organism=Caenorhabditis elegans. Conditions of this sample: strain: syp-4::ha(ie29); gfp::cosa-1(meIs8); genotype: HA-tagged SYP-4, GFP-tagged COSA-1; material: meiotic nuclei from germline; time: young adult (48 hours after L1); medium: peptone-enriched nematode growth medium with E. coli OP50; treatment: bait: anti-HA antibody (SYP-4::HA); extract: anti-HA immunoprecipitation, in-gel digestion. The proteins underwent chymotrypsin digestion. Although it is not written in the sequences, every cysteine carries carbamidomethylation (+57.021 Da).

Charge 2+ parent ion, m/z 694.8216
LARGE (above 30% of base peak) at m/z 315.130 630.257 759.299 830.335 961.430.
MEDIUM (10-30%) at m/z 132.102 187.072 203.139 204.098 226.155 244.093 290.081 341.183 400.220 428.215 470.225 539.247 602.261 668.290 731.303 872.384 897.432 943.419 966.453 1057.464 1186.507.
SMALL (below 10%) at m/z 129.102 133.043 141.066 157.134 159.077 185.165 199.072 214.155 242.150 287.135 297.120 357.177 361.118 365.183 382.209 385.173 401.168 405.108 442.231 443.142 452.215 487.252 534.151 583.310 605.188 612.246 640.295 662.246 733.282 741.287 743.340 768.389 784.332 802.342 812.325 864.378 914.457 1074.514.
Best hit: ADQLPKDECEAL, probability 99%
Explained intensity: 61%; Bond coverage: 9 of 11; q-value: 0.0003; Protein match: Heat shock protein hsp-6 (hsp-6, P11141); Position in protein: 579-590; Neutral mass: 1387.629 Da
Assigned peaks:
ion	m/z
y1	132.102
y2	203.139
y7	864.378
y8	961.430
y9	1074.514
b2	187.072
b3	315.130
b4	428.215
b7	768.389
b8	897.432
b9	1057.464
b10	1186.507
y8-H2O	943.419
b3-H2O	297.120
a2	159.077
a3	287.135
a4	400.220
internal PKD	341.183
internal DQL	357.177
internal CEA	361.118
internal DEC	405.108
internal PKDE	470.225
internal DECE	534.151
internal PKDEC	630.257
internal PKDECE	759.299
imm. C(cam)	133.043